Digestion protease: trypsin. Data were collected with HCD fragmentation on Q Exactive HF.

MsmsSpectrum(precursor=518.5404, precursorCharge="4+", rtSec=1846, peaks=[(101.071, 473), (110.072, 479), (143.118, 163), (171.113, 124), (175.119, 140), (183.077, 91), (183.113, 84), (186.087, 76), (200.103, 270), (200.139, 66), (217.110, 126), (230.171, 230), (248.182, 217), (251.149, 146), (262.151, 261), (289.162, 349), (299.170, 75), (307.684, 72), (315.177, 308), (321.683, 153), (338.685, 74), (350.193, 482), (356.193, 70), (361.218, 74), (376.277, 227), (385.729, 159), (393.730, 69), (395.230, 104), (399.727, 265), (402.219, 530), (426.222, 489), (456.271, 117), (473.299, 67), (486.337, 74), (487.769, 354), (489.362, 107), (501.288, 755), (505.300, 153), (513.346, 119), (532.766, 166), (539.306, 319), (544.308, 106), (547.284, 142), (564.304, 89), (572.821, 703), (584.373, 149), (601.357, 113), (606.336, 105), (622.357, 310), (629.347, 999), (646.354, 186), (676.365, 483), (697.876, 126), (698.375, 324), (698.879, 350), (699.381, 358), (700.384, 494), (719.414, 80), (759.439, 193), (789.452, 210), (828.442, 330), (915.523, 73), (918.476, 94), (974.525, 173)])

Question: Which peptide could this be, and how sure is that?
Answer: [+229.1629]-GDVQAQVGLGQLHLHGGR
Confidence: firm, 99%

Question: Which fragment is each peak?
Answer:
101.071	Imm-Q
110.072	Imm-H
143.118	GL-CO internal
171.113	GL internal
175.119	y1
186.087	GQ internal
200.103	QA internal
230.171	whole tag
251.149	LH internal
289.162	y3
299.170	VQA internal
338.685	y6(2+)
356.193	AQVG internal
395.230	y7(2+)
402.219	b2
426.222	y4
487.769	y9(2+)
501.288	b3
539.306	y5
544.308	y10(2+)
564.304	y11-NH3(2+)
572.821	y11(2+)
622.357	y12(2+)
629.347	b4
676.365	y6
700.384	b5
789.452	y7
828.442	b6
974.525	y9

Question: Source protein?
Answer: Protein sel-1 homolog 1 (Sel1l, Q80Z70), residues 371 to 388; the same sequence is also encoded elsewhere (other genes: 1).